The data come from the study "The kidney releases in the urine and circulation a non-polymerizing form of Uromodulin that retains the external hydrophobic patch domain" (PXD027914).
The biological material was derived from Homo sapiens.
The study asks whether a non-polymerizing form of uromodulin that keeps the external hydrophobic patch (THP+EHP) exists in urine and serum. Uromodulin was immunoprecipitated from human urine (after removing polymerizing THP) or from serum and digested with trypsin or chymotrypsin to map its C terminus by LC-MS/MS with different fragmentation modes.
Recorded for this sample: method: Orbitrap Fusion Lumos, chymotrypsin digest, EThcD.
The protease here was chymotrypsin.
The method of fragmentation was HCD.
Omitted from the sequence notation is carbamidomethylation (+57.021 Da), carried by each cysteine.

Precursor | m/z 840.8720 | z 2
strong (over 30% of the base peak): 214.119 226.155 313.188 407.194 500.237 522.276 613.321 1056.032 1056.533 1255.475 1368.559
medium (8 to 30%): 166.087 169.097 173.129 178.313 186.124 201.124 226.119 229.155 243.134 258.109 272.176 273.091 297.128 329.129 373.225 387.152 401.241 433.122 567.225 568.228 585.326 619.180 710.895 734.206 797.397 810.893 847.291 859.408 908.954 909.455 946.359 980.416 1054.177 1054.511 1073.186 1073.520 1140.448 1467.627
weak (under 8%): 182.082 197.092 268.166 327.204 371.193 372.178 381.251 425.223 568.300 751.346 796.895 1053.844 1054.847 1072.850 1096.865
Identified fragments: 297.128 -> y2 +FM | 425.223 -> y3 +K | 522.276 -> y4 +P | 751.346 -> y6 +ND | 980.416 -> y8 +ND | 1140.448 -> y9 +C | 1255.475 -> y10 +D | 1368.559 -> y11 +L | 1467.627 -> y12 +V | 214.119 -> b2 +VN | 313.188 -> b3 +V | 197.092 -> b2-NH3 | 186.124 -> a2 | 327.204 -> internal NVL | 373.225 -> internal PKF
Proposed sequence: VNVLDCNDNDPKFM - 0.99
Modifications: only the fixed ones; Mass error: +0.7 ppm; Explained intensity: 37%; Cleavages seen: 9 of 13; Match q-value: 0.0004; Protein's organism: Homo sapiens; Neutral mass: 1679.729 Da; Cleavage: one end was not made by the enzyme